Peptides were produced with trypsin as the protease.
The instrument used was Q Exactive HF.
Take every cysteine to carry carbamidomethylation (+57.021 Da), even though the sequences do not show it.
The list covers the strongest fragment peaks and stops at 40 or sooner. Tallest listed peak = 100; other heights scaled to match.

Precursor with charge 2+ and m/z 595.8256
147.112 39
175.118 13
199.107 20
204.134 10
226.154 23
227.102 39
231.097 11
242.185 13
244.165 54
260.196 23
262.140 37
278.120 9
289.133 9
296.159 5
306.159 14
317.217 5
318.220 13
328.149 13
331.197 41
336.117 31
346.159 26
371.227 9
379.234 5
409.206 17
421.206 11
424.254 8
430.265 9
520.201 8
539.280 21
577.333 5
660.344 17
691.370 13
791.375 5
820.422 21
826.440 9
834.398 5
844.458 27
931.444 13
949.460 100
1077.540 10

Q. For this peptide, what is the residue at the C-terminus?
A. Lysine (K).

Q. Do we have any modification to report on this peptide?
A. No, none to report.

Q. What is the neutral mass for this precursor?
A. The expression (m/z − 1.00728) × 2 evaluates to 1189.637 Da.

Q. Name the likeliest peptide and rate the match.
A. IKEENFVSPK
Assignment confidence: almost certain, 99%

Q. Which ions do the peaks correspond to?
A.
y1	147.112
y2-H2O	226.154
b2	242.185
y2	244.165
y3	331.197
b3	371.227
y4	430.265
int. EENF	520.201
y9++	539.280
y5	577.333
y6	691.370
y7	820.422
y8-H2O	931.444
y8	949.460